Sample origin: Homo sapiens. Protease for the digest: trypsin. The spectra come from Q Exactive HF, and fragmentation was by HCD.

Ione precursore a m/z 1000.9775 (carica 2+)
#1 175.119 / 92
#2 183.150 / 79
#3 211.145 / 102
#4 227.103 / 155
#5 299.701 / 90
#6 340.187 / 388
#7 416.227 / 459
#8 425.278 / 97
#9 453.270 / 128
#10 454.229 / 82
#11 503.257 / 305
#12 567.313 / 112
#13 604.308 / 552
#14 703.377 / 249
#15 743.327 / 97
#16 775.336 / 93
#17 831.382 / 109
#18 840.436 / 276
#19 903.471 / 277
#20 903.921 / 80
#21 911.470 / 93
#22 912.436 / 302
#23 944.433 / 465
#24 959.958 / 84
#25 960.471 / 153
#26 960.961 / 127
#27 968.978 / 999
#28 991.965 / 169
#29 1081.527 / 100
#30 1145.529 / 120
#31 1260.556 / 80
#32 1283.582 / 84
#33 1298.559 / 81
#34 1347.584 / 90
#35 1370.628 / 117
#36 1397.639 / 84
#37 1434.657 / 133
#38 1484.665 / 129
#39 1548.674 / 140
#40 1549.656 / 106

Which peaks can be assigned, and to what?
175.119 y1 | 183.150 a2 | 211.145 b2 | 227.103 internal-PE | 340.187 b3 | 416.227 y4 | 425.278 a4 | 453.270 b4 | 454.229 internal-PEIN | 503.257 y5 | 567.313 b5 | 604.308 y6 | 703.377 y7 | 831.382 y16 2+ | 840.436 y8 | 911.470 y9 | 912.436 y18-CH4SO 2+ | 944.433 y18 2+ | 968.978 precursor-CH4SO 2+ | 991.965 precursor-H2O 2+ | 1145.529 y11 | 1260.556 y12 | 1298.559 b12 | 1347.584 y13 | 1370.628 y14-CH4SO | 1397.639 b13 | 1484.665 y15-CH4SO | 1548.674 y15

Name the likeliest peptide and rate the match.
1. IPEINSSDM(ox)SAHVTSPSGR (99%)

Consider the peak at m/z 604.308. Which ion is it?
For m/z 604.308, the assignment is y6: the last 6 residues (TSPSGR), charge 1+.

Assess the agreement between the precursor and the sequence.
The calculated value is m/z 1000.9707, and the resulting error is +6.8 ppm.